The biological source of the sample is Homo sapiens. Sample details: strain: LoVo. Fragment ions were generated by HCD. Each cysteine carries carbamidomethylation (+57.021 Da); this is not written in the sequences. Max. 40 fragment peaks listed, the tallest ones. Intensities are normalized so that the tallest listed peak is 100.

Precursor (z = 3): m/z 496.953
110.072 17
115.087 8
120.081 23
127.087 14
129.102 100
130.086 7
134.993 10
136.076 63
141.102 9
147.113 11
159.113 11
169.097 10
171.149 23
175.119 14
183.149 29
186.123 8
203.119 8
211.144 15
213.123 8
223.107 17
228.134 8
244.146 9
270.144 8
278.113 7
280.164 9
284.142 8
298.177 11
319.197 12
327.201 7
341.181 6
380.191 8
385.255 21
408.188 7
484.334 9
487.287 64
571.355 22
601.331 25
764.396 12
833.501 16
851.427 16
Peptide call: LKPISVSYNPATAK
Match confidence: good
Mods: none; Chemical formula: C68H113N17O20; Share of listed intensity explained: 51%; Bonds covered: 6 of 13; Protein match: Carbonic anhydrase 1 (CA1, P00915)
Peak assignments: 129.102 -> y(1)-H2O, 130.086 -> y(1)-NH3, 136.076 -> imm(Y), 147.113 -> y(1), 244.146 -> y(5)(2+), 270.144 -> internal PAT, 280.164 -> internal PIS-H2O, 298.177 -> internal PIS, 319.197 -> y(3), 341.181 -> internal PATA, 487.287 -> y(5), 601.331 -> y(6), 764.396 -> y(7), 851.427 -> y(8)